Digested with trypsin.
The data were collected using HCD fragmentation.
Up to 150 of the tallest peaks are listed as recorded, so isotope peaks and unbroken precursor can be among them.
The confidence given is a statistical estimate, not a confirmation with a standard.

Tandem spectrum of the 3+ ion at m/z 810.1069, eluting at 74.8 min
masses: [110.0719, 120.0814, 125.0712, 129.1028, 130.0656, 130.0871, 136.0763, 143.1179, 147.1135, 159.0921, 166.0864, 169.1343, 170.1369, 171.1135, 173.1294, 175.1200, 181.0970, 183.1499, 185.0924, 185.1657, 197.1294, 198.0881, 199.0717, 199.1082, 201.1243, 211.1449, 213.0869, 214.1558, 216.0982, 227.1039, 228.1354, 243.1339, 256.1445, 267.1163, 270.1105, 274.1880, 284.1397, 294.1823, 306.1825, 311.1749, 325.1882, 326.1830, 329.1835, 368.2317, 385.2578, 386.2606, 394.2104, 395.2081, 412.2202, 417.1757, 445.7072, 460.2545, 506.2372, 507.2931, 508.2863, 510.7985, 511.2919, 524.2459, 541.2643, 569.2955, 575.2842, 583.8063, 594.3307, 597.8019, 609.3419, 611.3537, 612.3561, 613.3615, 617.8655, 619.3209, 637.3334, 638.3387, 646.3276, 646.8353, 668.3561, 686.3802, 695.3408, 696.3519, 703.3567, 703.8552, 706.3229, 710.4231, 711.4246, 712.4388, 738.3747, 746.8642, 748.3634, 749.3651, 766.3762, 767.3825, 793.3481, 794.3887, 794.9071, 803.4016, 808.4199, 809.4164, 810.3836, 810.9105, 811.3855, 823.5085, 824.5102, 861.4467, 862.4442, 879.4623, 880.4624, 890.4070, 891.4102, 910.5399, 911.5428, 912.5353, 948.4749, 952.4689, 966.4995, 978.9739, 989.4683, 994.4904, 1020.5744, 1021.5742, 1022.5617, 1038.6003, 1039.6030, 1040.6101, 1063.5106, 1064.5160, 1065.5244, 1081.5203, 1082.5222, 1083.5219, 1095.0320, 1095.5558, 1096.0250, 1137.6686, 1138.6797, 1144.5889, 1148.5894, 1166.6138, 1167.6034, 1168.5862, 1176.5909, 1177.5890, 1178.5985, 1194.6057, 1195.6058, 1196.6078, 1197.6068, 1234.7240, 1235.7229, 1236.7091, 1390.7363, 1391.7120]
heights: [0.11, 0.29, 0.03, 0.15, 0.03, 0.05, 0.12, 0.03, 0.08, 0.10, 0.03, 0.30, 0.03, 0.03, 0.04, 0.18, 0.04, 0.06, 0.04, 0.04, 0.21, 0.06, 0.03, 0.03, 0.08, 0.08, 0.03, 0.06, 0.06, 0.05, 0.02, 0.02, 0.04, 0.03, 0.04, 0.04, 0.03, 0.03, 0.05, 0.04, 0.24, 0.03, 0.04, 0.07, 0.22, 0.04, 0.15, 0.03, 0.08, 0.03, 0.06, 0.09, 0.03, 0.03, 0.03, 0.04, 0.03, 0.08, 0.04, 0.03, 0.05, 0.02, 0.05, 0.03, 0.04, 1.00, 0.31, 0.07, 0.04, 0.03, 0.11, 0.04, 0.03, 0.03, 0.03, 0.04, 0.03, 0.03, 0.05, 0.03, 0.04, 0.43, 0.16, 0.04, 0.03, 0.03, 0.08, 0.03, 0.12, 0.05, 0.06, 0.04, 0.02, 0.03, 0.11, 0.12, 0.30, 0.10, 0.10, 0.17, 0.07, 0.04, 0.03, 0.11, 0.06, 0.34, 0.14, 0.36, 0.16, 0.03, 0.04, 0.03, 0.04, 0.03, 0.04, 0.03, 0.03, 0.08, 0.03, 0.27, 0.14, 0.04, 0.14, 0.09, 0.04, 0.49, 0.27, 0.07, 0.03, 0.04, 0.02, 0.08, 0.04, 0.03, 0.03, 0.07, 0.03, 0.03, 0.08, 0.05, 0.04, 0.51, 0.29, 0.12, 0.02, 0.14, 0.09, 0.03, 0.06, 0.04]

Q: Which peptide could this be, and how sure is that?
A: ESGLHLELSDIPVQSLVPEPLR
How sure: near certain
Also possible: nothing close

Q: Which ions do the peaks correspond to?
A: 110.0719 = imm H, 143.1179 = internal GL-CO, 169.1343 = internal PV-CO, 170.1369 = internal PV-CO iso1, 171.1135 = internal GL, 173.1294 = internal LS-CO, 175.1200 = y1, 183.1499 = internal IP-CO, 197.1294 = internal PV, 198.0881 = internal QS-H2O, 199.0717 = b2-H2O, 199.1082 = internal PE-CO, 201.1243 = internal LS, 211.1449 = internal IP, 216.0982 = internal QS, 227.1039 = internal PE, 228.1354 = internal VQ, 243.1339 = internal LE, 306.1825 = y5^2, 311.1749 = internal QSL-H2O, 325.1882 = internal PVQ, 329.1835 = internal QSL, 368.2317 = y3-NH3, 385.2578 = y3, 386.2606 = y3 iso1, 395.2081 = internal SGLH, 412.2202 = internal PVQS, 506.2372 = b5-H2O, 510.7985 = y9-H2O^2, 511.2919 = y9-NH3^2, 524.2459 = b5, 541.2643 = b10^2, 594.3307 = y5-NH3, 597.8019 = b11^2, 609.3419 = a6, 611.3537 = y5, 612.3561 = y5 iso1, 613.3615 = y5 iso2, 617.8655 = y11^2, 619.3209 = b6-H2O, 637.3334 = b6, 638.3387 = b6 iso1, 646.3276 = b12^2, 646.8353 = b12^2 iso1, 710.4231 = y6, 711.4246 = y6 iso1, 748.3634 = b7-H2O, 749.3651 = b7-H2O iso1, 766.3762 = b7, 767.3825 = b7 iso1, 794.9071 = b15-NH3^2, 823.5085 = y7, 824.5102 = y7 iso1, 861.4467 = b8-H2O, 862.4442 = b8-H2O iso1, 879.4623 = b8, 880.4624 = b8 iso1, 910.5399 = y8, 911.5428 = y8 iso1, 948.4749 = b9-H2O, 966.4995 = b9, 1021.5742 = y18^2, 1038.6003 = y9, 1039.6030 = y9 iso1, 1040.6101 = y9 iso2, 1063.5106 = b10-H2O, 1064.5160 = b10-H2O iso1, 1065.5244 = b10-H2O iso2, 1081.5203 = b10, 1082.5222 = b10 iso1, 1083.5219 = b10 iso2, 1137.6686 = y10, 1138.6797 = y10 iso1, 1166.6138 = a11, 1176.5909 = b11-H2O, 1177.5890 = b11-H2O iso1, 1178.5985 = b11-H2O iso2, 1194.6057 = b11, 1195.6058 = b11 iso1, 1196.6078 = b11 iso2, 1197.6068 = b11 iso3, 1234.7240 = y11, 1235.7229 = y11 iso1, 1390.7363 = b13

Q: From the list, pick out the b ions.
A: b5, b6, b7, b8, b9, b10, b11, b12 and b13.

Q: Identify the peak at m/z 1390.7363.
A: That peak, m/z 1390.7363, is b13: the first 13 residues (ESGLHLELSDIPV), charge 1+.

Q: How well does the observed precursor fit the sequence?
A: The error is -0.9 ppm relative to the theoretical m/z of 810.1076.

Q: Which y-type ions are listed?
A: y1, y3, y5, y6, y7, y8, y9, y10, y11 and y18.